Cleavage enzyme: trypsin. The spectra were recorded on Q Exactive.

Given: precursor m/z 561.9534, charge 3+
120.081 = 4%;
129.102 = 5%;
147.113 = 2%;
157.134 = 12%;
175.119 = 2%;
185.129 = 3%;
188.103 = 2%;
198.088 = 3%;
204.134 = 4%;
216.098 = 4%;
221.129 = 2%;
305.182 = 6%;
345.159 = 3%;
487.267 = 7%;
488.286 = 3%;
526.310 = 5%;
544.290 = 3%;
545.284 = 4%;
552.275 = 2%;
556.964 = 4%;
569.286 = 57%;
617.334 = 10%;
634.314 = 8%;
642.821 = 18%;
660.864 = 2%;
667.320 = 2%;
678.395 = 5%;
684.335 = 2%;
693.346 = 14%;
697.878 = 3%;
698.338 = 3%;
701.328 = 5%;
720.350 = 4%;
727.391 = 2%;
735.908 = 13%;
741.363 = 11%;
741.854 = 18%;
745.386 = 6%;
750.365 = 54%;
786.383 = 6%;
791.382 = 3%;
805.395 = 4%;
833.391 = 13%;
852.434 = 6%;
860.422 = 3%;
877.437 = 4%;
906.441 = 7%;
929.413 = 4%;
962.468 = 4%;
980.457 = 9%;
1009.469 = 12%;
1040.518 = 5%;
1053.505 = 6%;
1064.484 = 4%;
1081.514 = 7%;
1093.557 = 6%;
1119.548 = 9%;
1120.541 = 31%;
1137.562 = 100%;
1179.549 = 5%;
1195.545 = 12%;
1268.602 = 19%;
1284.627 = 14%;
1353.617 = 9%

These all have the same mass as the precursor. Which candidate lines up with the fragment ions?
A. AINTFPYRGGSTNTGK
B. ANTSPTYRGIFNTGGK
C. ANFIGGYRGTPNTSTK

A.

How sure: confident, 99%
Interpreted peaks:
1137.56	y11
569.29	y11²⁺
750.37	y14²⁺
1120.54	y11-NH3
642.82	y12²⁺
741.85	y14-NH3²⁺
693.35	y13²⁺
1284.63	y12
157.13	a2
741.36	y14-H2O²⁺
1119.55	y11-H2O
305.18	y3
129.10	y1-H2O
1040.52	y10
216.10	int(NT)
120.08	imm F
204.13	y2
860.42	y9-NH3
198.09	int(NT-H2O)
185.13	b2
684.34	y13-H2O²⁺
188.10	int(NT-CO)
147.11	y1